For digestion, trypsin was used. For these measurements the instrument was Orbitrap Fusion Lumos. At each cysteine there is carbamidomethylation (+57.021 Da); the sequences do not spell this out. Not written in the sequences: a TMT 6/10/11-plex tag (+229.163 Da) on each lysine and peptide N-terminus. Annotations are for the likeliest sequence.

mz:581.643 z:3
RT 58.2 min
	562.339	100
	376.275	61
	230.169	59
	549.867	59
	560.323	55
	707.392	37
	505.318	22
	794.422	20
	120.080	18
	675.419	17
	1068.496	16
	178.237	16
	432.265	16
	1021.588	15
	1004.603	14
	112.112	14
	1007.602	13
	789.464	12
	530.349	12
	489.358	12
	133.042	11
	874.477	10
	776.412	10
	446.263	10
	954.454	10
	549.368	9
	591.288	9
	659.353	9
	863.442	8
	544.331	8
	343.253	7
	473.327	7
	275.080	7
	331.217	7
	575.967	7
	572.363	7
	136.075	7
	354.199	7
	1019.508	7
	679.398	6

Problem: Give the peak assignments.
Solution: 376.28 y1 +K | 505.32 y2 +E | 562.34 y3 +G | 675.42 y4 +L | 789.46 y5 +N | 331.22 b1 +T | 432.27 b2 +T | 560.32 b3 +Q | 707.39 b4 +F | 794.42 b5 +S | 954.45 b6 +C | 1068.50 b7 +N | 544.33 y3-H2O | 1019.51 y7-NH3 | 776.41 b5-H2O | 679.40 a4 | 575.97 prec-NH3^3 | 275.08 int. CN | 120.08 imm(F) | 133.04 imm(C(cam)) | 230.17 intact tag

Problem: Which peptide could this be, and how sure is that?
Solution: {"TTQFSCNLGEK": "confident"}